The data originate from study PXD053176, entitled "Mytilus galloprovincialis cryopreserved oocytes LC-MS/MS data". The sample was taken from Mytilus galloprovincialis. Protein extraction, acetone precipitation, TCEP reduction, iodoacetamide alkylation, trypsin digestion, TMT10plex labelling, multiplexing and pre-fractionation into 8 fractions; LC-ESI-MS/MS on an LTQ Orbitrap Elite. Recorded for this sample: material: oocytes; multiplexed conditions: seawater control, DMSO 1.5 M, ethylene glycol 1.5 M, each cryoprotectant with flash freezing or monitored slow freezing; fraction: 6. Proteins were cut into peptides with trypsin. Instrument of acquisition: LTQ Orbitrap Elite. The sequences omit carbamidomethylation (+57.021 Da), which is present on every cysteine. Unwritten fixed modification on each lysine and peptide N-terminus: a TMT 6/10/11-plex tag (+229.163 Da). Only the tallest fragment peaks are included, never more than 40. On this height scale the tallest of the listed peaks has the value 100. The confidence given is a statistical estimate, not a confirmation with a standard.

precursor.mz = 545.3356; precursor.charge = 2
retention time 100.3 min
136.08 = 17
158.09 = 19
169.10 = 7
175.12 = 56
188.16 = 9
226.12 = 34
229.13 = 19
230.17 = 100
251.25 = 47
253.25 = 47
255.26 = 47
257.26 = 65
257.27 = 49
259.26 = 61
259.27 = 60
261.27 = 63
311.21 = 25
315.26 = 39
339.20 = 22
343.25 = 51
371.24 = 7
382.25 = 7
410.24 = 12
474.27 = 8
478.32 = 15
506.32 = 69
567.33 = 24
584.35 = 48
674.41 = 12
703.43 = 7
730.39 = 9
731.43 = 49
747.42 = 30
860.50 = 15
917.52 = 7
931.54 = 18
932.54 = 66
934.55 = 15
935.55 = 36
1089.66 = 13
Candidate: LYPAGLAR
Match confidence: 0.99
Not ruled out: nothing close
Modifications: only the fixed ones; Molecular formula: C48[13C]4H85N12[15N]O12; Share of listed intensity explained: 49%; Cleavages seen: 5 of 7; Taxon: Mytilus galloprovincialis; Neutral mass: 1088.657 Da; Order not fixed by the main ion series: P3-A4, L6-A7
Fragment ions:
136.08 = 17 "Y immonium"
158.09 = 19 "y1-NH3"
169.10 = 7 "?"
175.12 = 56 "y1"
188.16 = 9 "?"
226.12 = 34 "internal-PAG"
229.13 = 19 "y2-NH3"
230.17 = 100 "whole tag"
251.25 = 47 "?"
253.25 = 47 "?"
255.26 = 47 "?"
257.26 = 65 "?"
257.27 = 49 "?"
259.26 = 61 "?"
259.27 = 60 "?"
261.27 = 63 "?"
311.21 = 25 "?"
315.26 = 39 "a1"
339.20 = 22 "internal-PAGL"
343.25 = 51 "b1"
371.24 = 7 "?"
382.25 = 7 "?"
410.24 = 12 "internal-PAGLA"
474.27 = 8 "?"
478.32 = 15 "a2"
506.32 = 69 "b2"
567.33 = 24 "y6-NH3"
584.35 = 48 "y6"
674.41 = 12 "b4"
703.43 = 7 "a5"
730.39 = 9 "y7-NH3"
731.43 = 49 "b5"
747.42 = 30 "y7"
860.50 = 15 "?"
917.52 = 7 "?"
931.54 = 18 "?"
932.54 = 66 "?"
934.55 = 15 "?"
935.55 = 36 "?"
1089.66 = 13 "precursor"